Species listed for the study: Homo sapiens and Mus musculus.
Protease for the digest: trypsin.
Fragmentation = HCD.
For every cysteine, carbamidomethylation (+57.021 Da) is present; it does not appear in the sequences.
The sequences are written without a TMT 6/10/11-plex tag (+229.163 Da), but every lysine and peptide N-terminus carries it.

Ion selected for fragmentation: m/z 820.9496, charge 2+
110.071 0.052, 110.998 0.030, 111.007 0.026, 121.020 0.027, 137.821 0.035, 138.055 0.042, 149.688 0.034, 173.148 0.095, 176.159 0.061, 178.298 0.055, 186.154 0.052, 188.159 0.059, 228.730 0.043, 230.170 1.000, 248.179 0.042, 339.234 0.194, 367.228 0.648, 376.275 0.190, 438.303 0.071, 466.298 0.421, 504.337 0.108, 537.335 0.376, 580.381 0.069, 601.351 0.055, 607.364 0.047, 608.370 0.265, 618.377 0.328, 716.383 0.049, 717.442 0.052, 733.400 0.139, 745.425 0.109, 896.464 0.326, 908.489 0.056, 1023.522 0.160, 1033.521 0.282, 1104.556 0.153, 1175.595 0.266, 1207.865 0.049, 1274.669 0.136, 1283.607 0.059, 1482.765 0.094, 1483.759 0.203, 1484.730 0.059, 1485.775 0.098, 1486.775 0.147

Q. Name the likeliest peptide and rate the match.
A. HVAAHYDNQK
Certainty: high, 99%
Runners-up: none in contention

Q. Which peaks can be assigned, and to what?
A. 110.071: immonium H, 230.170: whole tag, 339.234: a1, 367.228: b1, 376.275: y1, 438.303: a2, 466.298: b2, 504.337: y2, 537.335: b3, 601.351: y3-NH3, 608.370: b4, 618.377: y3, 716.383: y4-NH3, 733.400: y4, 745.425: b5, 896.464: y5, 908.489: b6, 1023.522: b7, 1033.521: y6, 1104.556: y7, 1175.595: y8, 1274.669: y9

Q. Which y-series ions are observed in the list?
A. y1, y2, y3, y4, y5, y6, y7, y8 and y9.

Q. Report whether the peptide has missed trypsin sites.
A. No.

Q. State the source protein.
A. Ankyrin-2 (ANK2, Q01484, Homo sapiens), residues 601 to 610; number of other genes with the same peptide: 3.

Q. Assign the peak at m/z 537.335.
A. mz=537.335; ion=b3; description=the first 3 residues (HVA), charge 1+